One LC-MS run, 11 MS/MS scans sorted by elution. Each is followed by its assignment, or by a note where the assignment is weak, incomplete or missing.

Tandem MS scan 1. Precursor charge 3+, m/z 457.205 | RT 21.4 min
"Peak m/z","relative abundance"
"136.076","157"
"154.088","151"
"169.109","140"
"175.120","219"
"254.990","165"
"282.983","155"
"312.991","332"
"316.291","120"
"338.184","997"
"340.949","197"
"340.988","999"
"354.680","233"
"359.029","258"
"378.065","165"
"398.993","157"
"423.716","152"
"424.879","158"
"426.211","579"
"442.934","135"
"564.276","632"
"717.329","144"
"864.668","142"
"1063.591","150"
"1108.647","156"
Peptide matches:
1. RGPDRGS[Phospho]PEYR (0.90)
Marked peaks:
mz,ion
136.076,Y immonium
175.120,y1
338.184,y2
354.680,b7-H3PO4++
423.716,y7-H3PO4++
426.211,b4
564.276,y4

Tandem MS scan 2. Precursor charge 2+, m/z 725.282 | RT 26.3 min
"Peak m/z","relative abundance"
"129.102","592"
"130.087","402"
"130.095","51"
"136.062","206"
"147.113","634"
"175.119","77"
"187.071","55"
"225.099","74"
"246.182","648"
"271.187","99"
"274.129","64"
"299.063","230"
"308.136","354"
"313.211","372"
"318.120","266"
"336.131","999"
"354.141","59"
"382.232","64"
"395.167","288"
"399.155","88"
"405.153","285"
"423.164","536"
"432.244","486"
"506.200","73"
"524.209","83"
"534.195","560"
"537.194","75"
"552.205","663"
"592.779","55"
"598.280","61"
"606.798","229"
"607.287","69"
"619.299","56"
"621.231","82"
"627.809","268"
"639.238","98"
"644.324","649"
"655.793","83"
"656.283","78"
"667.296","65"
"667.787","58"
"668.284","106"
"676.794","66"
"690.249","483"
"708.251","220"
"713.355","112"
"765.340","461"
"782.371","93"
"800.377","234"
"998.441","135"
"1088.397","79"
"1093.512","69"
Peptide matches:
1. [Gln->pyro-Glu]-QSHSESS[Phospho]PDGEVK (0.95)
Marked peaks:
mz,ion
129.102,y1-H2O
130.087,y1-NH3
147.113,y1
187.071,int(GE)
225.099,int(SH)
246.182,y2
308.136,a3
318.120,b3-H2O
336.131,b3
354.141,int(HSE)
395.167,a4
399.155,int(PDGE)
405.153,b4-H2O
423.164,b4
432.244,y4
524.209,a5
534.195,b5-H2O
552.205,b5
621.231,b6-H2O
639.238,b6
644.324,y6
713.355,y7-H3PO4
800.377,y8-H3PO4

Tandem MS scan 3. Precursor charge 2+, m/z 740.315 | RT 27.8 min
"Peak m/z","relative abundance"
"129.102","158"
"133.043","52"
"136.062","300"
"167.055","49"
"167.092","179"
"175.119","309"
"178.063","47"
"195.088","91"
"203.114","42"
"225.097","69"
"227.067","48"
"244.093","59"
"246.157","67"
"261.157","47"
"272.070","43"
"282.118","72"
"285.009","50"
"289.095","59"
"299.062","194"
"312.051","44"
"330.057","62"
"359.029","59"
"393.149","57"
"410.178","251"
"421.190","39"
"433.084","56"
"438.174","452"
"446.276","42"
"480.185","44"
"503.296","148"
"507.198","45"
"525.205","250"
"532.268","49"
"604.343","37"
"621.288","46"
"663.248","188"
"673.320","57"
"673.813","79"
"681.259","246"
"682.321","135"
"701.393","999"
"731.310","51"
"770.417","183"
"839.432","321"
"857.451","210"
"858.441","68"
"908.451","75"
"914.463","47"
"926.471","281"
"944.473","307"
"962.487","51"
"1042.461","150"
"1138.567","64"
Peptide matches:
1. DQGHSSS[Phospho]PTGSLAR (0.98)
Marked peaks:
mz,ion
167.092,int(GH-CO)
175.119,y1
195.088,int(GH)
225.097,int(HS)
227.067,b2-NH3
244.093,b2
246.157,y2
410.178,a4
438.174,b4
446.276,y4
503.296,y5
507.198,b5-H2O
525.205,b5
604.343,y6
681.259,b7-H3PO4
701.393,y7
731.310,parent-H2O++
770.417,y8-H3PO4
857.451,y9-H3PO4
944.473,y10-H3PO4
1042.461,y10
1138.567,y12-H3PO4

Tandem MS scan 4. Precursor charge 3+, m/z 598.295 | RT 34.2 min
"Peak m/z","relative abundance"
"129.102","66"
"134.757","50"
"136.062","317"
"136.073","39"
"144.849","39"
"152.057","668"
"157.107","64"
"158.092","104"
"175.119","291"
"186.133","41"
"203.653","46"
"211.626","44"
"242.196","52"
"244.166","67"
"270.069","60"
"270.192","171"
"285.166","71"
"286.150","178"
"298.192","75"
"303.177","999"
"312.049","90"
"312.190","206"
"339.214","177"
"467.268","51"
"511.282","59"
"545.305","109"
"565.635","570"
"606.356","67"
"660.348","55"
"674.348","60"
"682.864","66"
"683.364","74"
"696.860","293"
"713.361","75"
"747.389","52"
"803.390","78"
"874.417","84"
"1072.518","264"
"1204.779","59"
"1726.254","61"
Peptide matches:
1. RLS[Phospho]QRPTAEELEQR (0.99)
Marked peaks:
mz,ion
157.107,y1-H2O
158.092,y1-NH3
175.119,y1
242.196,a2
270.192,b2
285.166,y2-H2O
286.150,y2-NH3
303.177,y2
312.190,b5-H3PO4++
339.214,b3-H3PO4
467.268,b4-H3PO4
511.282,b9-H3PO4++
545.305,y4
565.635,parent-H3PO4+++
674.348,y5
696.860,b12-H3PO4++
713.361,y12-H3PO4++
803.390,y6
874.417,y7
1072.518,y9

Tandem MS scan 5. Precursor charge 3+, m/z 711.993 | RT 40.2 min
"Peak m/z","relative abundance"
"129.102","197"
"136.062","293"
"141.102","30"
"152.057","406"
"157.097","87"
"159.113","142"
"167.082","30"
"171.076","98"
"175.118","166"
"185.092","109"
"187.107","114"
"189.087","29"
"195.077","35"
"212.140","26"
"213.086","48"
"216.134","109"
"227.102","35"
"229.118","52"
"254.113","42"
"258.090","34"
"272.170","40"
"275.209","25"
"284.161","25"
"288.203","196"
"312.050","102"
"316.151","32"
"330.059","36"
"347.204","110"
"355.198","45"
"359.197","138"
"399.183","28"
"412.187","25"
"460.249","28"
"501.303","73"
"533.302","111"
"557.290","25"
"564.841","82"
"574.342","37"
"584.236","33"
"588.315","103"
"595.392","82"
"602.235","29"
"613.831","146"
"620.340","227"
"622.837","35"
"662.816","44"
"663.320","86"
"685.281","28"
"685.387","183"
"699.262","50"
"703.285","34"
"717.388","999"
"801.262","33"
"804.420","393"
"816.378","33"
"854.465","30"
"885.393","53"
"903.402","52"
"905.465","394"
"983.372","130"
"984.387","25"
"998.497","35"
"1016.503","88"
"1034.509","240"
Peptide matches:
1. SKSDS[Phospho]DTLSVETSPSSVATR (0.40)
2. SKS[Phospho]DSDTLSVETSPSSVATR (0.35)
3. SKSDSDT[Phospho]LSVETSPSSVATR (0.20)
The peaks do not settle the modification site.
Marked peaks (first sequence):
mz,ion
157.097,int(SP-CO)
159.113,int(SV-CO)
167.082,int(SP-H2O)
171.076,int(TS-H2O)
175.118,y1
185.092,int(SP)
187.107,int(SV)
189.087,int(TS)
216.134,b2
229.118,int(VE)
316.151,int(SVE)
347.204,y3
359.197,y7++
533.302,y5
602.235,b6-H3PO4
620.340,y6
703.285,b7-H3PO4
717.388,y7
801.262,b7
804.420,y8
816.378,b8-H3PO4
903.402,b9-H3PO4
905.465,y9
983.372,b9-H2O
1016.503,y10-H2O
1034.509,y10

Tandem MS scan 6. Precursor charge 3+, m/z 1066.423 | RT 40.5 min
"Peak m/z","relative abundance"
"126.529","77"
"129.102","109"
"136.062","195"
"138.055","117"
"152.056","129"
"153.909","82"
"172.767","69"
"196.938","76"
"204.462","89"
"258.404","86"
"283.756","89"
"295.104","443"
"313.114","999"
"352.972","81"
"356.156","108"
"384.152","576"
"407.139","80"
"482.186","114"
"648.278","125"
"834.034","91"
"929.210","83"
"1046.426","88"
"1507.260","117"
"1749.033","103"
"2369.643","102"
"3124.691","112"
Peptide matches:
1. [Gln->pyro-Glu]-QSNASS[Phospho]DVEVEEKETNVS[Phospho]KEDTDQEEK (0.15)
2. [Gln->pyro-Glu]-QSNASSDVEVEEKETNVS[Phospho]KEDT[Phospho]DQEEK (0.10)
3. [Gln->pyro-Glu]-QSNASSDVEVEEKET[Phospho]NVS[Phospho]KEDTDQEEK (0.05)
4. [Gln->pyro-Glu]-QSNASS[Phospho]DVEVEEKETNVSKEDT[Phospho]DQEEK (0.05)
The peaks do not settle the modification site.
Marked peaks (first sequence):
mz,ion
129.102,y1-H2O
295.104,b3-H2O
313.114,b3
356.156,a4
384.152,b4
648.278,y5

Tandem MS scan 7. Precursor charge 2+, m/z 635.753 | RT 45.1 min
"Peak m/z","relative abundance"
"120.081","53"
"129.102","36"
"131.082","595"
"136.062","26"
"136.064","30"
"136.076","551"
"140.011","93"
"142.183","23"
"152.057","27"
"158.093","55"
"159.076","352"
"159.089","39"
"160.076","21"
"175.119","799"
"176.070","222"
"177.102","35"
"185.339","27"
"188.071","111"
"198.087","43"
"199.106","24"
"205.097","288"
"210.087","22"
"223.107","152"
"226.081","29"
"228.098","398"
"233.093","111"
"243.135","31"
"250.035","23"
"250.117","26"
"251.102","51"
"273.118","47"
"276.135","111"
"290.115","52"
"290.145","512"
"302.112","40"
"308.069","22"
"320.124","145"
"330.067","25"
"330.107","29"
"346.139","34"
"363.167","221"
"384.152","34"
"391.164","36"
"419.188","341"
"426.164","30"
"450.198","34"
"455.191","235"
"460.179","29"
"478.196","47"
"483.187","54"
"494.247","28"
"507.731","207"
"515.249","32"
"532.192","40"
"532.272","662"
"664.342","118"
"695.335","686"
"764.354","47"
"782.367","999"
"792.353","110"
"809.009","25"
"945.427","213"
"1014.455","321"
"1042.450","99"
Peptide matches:
1. SAS[Phospho]YSYLEDR (0.99)
Marked peaks:
mz,ion
131.082,a2
136.076,Y immonium
158.093,y1-NH3
159.076,b2
175.119,y1
223.107,int(YS-CO)
228.098,b3-H3PO4
233.093,int(YS-H2O)
243.135,int(LE)
251.102,int(YS)
273.118,y2-NH3
290.145,y2
391.164,b4-H3PO4
419.188,y3
478.196,b5-H3PO4
507.731,y8-H3PO4++
515.249,y4-NH3
532.272,y4
695.335,y5
764.354,y6-H2O
782.367,y6
945.427,y7
1014.455,y8-H3PO4

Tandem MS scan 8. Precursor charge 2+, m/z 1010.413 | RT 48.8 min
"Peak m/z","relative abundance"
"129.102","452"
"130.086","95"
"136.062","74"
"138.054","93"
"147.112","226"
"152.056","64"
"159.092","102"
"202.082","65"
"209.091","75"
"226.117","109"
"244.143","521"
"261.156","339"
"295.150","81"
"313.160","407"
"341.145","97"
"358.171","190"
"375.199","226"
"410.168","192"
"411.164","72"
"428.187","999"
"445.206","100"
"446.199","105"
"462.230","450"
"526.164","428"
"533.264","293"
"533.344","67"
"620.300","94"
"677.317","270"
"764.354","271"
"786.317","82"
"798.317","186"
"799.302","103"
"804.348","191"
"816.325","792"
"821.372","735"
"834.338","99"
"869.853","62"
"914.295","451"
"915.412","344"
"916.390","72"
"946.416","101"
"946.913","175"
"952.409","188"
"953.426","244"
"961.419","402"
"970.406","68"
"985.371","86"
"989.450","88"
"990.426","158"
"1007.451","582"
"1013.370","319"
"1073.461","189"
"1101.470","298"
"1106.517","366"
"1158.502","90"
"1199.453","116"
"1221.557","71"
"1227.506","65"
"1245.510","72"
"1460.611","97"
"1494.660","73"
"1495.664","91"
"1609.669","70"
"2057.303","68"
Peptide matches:
1. RSS[Phospho]DSWDVWGSGSASNNK (0.55)
2. RS[Phospho]SDSWDVWGSGSASNNK (0.45)
The peaks do not settle the modification site.
Marked peaks (first sequence):
mz,ion
129.102,y1-H2O
130.086,y1-NH3
147.112,y1
159.092,W immonium
202.082,int(SN)
244.143,b2
261.156,y2
313.160,b3-H3PO4
358.171,y3-NH3
375.199,y3
428.187,b4-H3PO4
445.206,y4-NH3
462.230,y4
526.164,b4
533.264,y5
620.300,y6
677.317,y7
764.354,y8
804.348,y9-NH3
816.325,b7-H3PO4
821.372,y9
914.295,b7
961.419,parent-H3PO4++
985.371,a8
989.450,y10-H2O
990.426,y10-NH3
1007.451,y10
1013.370,b8
1101.470,b9-H3PO4
1106.517,y11
1158.502,b10-H3PO4
1199.453,b9
1221.557,y12
1245.510,b11-H3PO4
1460.611,b14-H3PO4
1494.660,y14
1495.664,y14 isotope
1609.669,y15

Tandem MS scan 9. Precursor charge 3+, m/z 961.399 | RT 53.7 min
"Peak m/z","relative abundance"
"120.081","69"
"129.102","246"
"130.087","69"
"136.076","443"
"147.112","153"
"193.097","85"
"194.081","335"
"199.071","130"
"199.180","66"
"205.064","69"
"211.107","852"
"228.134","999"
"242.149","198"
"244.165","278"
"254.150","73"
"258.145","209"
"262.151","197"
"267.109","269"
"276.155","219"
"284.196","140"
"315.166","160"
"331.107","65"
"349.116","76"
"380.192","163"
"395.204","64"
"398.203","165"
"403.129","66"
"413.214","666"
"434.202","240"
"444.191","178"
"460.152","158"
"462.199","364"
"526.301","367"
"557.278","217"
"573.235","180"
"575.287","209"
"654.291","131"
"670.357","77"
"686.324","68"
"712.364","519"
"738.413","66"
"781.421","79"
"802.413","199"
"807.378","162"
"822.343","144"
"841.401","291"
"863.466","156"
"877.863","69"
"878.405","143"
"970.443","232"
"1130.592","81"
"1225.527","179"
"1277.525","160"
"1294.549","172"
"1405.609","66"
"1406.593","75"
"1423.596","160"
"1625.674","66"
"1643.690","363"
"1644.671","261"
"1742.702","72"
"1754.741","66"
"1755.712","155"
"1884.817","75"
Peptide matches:
1. VQSGM[Oxidation]GLILQGYES[Phospho]GS[Phospho]EEEGEIHEK (0.60)
2. VQSGM[Oxidation]GLILQGY[Phospho]ESGS[Phospho]EEEGEIHEK (0.25)
3. VQSGM[Oxidation]GLILQGY[Phospho]ES[Phospho]GSEEEGEIHEK (0.05)
The peaks do not settle the modification site.
Marked peaks (first sequence):
mz,ion
129.102,y1-H2O
130.087,y1-NH3
136.076,Y immonium
147.112,y1
205.064,int(GM[Oxidation])
211.107,b2-NH3
228.134,b2
242.149,int(LQ)
258.145,y2-H2O
267.109,int(HE)
276.155,y2
284.196,int(GLI)
315.166,b3
349.116,int(SGM[Oxidation]G)
380.192,int(EIH)
395.204,y3-H2O
413.214,y3
526.301,y4
712.364,y6
738.413,b8-CH4SO
802.413,b8
841.401,y7
970.443,y8
1225.527,y11-H3PO4

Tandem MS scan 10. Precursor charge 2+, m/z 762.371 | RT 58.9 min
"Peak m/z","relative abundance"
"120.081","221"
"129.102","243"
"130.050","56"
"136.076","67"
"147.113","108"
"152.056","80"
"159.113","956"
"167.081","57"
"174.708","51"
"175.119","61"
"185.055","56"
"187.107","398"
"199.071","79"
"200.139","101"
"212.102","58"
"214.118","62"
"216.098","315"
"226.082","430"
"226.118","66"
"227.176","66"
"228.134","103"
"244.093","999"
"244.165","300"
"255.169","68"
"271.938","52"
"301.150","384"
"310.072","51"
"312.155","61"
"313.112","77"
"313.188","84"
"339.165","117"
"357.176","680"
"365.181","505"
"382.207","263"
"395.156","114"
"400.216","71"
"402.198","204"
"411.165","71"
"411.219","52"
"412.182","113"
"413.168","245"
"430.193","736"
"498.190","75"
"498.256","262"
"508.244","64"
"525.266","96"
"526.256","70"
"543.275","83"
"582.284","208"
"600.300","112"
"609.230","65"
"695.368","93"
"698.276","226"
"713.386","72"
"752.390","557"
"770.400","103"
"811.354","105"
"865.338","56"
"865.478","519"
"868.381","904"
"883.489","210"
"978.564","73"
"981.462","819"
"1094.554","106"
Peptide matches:
1. SVNEILGLAESS[Phospho]PK (0.98)
Marked peaks:
mz,ion
129.102,y1-H2O
147.113,y1
159.113,a2
187.107,b2
214.118,int(VN)
216.098,int(NE-CO)
226.082,int(NE-H2O)
227.176,int(IL)
244.093,int(NE)
244.165,y2
301.150,b3
313.188,y3-H3PO4
339.165,int(NEI-H2O)
357.176,int(NEI)
400.216,y4-H3PO4
402.198,a4
411.165,y3
412.182,b4-H2O
413.168,b4-NH3
430.193,b4
498.190,y4
525.266,b5-H2O
526.256,b5-NH3
543.275,b5
600.300,y6-H3PO4
609.230,y5-H2O
695.368,b7-H2O
698.276,y6
713.386,b7
770.400,y8-H3PO4
811.354,y7
868.381,y8
883.489,y9-H3PO4
981.462,y9
1094.554,y10

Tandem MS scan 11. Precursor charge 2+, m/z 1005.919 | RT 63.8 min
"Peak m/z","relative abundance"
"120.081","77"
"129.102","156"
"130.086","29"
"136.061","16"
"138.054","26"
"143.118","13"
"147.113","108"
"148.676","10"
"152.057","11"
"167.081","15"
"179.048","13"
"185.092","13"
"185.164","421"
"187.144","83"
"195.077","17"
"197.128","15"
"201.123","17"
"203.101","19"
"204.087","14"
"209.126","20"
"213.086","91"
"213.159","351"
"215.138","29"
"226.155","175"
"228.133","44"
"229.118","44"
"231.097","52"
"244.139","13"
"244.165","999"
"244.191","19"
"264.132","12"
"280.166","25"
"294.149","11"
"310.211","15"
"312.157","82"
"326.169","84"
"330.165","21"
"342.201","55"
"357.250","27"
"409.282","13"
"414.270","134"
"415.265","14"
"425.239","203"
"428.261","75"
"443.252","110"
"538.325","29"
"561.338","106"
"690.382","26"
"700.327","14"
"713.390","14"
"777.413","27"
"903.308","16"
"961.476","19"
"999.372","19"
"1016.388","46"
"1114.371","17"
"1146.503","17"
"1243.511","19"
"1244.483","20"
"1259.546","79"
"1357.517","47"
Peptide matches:
1. IVETINS[Phospho]DS[Phospho]DSEFGIPK (0.90)
Marked peaks:
mz,ion
120.081,F immonium
129.102,y1-H2O
130.086,y1-NH3
147.113,y1
185.164,a2
187.144,int(TI-CO)
197.128,int(TI-H2O)
201.123,int(VE-CO)
203.101,int(ET-CO)
213.086,int(ET-H2O)
213.159,b2
215.138,int(TI)
226.155,y2-H2O
228.133,int(IN)
229.118,int(VE)
231.097,int(ET)
244.165,y2
312.157,int(VET-H2O)
330.165,int(VET)
342.201,b3
357.250,y3
414.270,y4
425.239,b4-H2O
443.252,b4
538.325,b5-H2O
561.338,y5
690.382,y6
777.413,y7
1357.517,y12-H3PO4

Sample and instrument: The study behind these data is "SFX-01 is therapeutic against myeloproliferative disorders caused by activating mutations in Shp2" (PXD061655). The biological source of the sample is Mus musculus. CD11b+ bone marrow cells lysed in 8 M urea with phosphatase inhibitors; 110 µg protein trypsin-digested; desalting and TiO2 phosphopeptide enrichment on AssayMAP Bravo; nanoLC (60 min gradient) on Q Exactive Plus, data-dependent top15. Recorded for this sample: material: CD11b+ myeloid bone marrow cells; genotype: Ptpn11 D61G heterozygous; time: 2 h; medium: serum-free medium; extract: TiO2-enriched phosphopeptides. Digestion: trypsin.